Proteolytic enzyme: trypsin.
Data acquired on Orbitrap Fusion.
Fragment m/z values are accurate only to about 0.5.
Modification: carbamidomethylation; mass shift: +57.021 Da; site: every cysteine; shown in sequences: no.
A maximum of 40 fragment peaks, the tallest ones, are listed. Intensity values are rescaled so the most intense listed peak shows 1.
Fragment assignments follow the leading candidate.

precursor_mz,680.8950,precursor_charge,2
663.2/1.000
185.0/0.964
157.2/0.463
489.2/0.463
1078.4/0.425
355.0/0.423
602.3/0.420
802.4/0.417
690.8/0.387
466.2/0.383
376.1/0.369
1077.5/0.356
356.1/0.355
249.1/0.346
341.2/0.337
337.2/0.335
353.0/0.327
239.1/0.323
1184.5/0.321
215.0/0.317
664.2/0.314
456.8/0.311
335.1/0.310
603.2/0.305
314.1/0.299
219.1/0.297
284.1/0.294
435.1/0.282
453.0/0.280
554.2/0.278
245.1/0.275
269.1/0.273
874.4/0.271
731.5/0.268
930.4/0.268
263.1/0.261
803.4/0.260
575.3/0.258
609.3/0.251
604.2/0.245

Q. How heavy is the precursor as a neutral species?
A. Computed: 1359.775 Da. Method: (m/z − 1.00728) × 2.

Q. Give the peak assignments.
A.
mz,ion
376.1,y3
489.2,y4
602.3,y5
731.5,y6
802.4,y7
930.4,y8
466.2,y8^2
1077.5,y9
185.0,b2
284.1,b3
157.2,a2
803.4,y7+i

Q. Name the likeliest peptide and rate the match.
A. IAVFQAEILQTK (0.99)

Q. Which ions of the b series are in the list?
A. b2 and b3.